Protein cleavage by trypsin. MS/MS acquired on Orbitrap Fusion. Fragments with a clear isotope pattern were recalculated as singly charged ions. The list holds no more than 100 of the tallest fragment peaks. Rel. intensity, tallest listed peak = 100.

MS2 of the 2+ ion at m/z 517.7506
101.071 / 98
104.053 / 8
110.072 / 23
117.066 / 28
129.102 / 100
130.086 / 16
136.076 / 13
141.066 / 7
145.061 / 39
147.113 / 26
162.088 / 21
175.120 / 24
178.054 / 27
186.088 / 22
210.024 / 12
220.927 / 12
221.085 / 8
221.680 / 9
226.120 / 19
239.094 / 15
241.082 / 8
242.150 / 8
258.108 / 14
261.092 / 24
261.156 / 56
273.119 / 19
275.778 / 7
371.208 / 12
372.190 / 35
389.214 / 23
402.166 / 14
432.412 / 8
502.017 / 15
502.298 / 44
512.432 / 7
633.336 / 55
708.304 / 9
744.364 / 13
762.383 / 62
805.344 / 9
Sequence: SGQEMLQNK (0.99)
Modifications: none
Error: +0.4 ppm
Share of listed intensity explained: 73%
Bond coverage: 7 of 8
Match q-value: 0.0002
Neutral mass: 1033.487 Da
Annotation: y_1-H2O at 129.10 | immonium Q at 101.07 | y_6 at 762.38 | y_2 at 261.16 | y_5 at 633.34 | y_4 at 502.30 | b_2 at 145.06 | y_3-NH3 at 372.19 | a_2 at 117.07 | y_1 at 147.11 | int. EM at 261.09 | y_3 at 389.21 | int. GQ at 186.09 | b_3 at 273.12 | y_1-NH3 at 130.09 | int. QE at 258.11 | b_4 at 402.17 | y_6-H2O at 744.36 | immonium M at 104.05 | int. LQ at 242.15